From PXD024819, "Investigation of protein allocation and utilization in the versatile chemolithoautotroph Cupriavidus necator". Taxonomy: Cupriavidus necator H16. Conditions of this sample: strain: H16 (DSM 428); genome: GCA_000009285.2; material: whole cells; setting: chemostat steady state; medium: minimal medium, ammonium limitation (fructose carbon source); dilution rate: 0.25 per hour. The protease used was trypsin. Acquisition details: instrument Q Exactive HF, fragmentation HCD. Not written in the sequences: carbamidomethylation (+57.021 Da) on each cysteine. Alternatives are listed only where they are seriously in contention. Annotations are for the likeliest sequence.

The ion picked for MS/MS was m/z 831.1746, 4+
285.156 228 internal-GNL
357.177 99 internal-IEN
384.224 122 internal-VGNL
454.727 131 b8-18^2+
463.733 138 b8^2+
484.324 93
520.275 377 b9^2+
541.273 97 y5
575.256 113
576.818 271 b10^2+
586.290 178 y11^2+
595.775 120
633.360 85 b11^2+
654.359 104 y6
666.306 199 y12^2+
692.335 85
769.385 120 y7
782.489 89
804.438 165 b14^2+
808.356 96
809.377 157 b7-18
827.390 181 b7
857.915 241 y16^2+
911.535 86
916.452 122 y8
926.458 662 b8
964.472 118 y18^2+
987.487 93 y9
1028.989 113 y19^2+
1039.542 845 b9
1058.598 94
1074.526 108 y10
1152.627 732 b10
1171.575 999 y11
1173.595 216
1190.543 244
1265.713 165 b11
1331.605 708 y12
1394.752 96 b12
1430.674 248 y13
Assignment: LRPEDESVLLIENVGNLVCPSAFDLGEAHK (99%)
Modified residues: only the fixed ones; Mass error: -0.5 ppm; Source protein: Hydrogenase maturation factor HypB (hypB2, Q7WXM8); Residues: 182-211; Species: Cupriavidus necator; Measured neutral mass: 3320.669 Da